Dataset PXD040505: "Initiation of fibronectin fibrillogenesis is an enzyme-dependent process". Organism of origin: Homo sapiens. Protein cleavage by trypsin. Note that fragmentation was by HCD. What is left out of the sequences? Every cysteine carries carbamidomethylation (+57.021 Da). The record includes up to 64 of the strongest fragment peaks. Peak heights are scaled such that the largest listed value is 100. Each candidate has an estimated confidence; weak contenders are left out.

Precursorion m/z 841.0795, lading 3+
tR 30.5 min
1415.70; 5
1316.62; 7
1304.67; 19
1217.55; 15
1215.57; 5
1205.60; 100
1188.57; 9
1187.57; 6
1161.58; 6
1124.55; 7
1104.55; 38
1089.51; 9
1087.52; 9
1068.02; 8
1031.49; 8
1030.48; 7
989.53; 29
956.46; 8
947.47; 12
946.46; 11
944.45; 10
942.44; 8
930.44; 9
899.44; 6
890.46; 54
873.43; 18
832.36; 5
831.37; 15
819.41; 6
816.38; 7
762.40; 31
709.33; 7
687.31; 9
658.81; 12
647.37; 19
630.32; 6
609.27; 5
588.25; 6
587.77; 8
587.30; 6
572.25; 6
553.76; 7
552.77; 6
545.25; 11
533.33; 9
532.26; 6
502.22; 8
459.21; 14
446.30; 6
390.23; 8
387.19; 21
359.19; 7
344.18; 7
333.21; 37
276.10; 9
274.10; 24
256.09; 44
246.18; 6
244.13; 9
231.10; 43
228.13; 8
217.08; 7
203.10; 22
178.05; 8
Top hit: [+43.0058]-TEIDKPSQM[+15.9949]QVTDVQDNSISVK (0.75)
Peak assignments: 1205.60 (y11+); 890.46 (y8+); 256.09 (b2-H2O+); 1104.55 (y10+); 333.21 (y3+); 762.40 (y7+); 989.53 (y9+); 274.10 (b2+); 387.19 (b3+); 647.37 (y6+); 1304.67 (y12+); 873.43 (y8-NH3+); 1217.55 (b10+); 658.81 (b11++); 946.46 (y17++); 545.25 (b9++); 1188.57 (y11-NH3+); 533.33 (y5+); 1087.52 (y10-NH3+); 276.10 (internal QM[+15.9949]); 244.13 (internal DK); 687.31 (internal PSQM[+15.9949]QV); 942.44 (b8+); 1068.02 (y19++); 502.22 (b4+); 228.13 (internal QV); 359.19 (a3+); 1124.55 (y20++); 709.33 (b12++); 816.38 (b14++); 1316.62 (b11+); 217.08 (internal TD); 246.18 (y2+); 446.30 (y4+); 630.32 (b5+); 1187.57 (y11-H2O+); 552.77 (y10++); 588.25 (internal PSQM[+15.9949]Q); 609.27 (b10++); 1415.70 (y13-NH3+)